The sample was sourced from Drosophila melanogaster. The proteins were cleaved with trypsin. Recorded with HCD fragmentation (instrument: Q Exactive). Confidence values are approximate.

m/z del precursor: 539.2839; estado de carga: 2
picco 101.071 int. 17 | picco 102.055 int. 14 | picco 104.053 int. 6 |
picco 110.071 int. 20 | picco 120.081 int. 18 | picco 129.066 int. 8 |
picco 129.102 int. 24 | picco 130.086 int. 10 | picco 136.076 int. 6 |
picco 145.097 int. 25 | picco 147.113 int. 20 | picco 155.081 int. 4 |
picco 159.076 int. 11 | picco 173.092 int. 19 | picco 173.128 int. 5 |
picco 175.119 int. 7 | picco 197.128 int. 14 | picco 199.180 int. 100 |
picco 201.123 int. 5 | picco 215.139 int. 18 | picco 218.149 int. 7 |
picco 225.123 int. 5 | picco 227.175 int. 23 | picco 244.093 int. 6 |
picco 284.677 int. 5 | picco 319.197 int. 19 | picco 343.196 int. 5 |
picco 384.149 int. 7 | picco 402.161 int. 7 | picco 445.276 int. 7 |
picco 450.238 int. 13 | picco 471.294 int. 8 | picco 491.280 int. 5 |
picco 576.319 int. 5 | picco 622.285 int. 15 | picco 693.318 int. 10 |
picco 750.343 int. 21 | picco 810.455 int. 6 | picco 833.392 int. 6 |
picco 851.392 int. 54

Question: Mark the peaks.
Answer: 101.071 -> int(GA-CO) | 104.053 -> imm M | 129.066 -> int(GA) | 129.102 -> y1-H2O+ | 130.086 -> y1-NH3+ | 145.097 -> int(TA-CO) | 147.113 -> y1+ | 155.081 -> int(TA-H2O) | 159.076 -> int(TG) | 173.092 -> int(TA) | 197.128 -> int(IT-H2O) | 199.180 -> a2+ | 201.123 -> y2-NH3+ | 215.139 -> int(IT) | 218.149 -> y2+ | 227.175 -> b2+ | 244.093 -> int(AGD) | 319.197 -> y3+ | 343.196 -> int(ITGA) | 450.238 -> y4+ | 622.285 -> y6+ | 693.318 -> y7+ | 750.343 -> y8+ | 851.392 -> y9+

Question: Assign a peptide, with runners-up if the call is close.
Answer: LITGAGDMTAK (99%)

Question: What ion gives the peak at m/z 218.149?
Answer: The peak at m/z 218.149 is the ion y2+, which here means the last 2 residues (AK), charge 1+.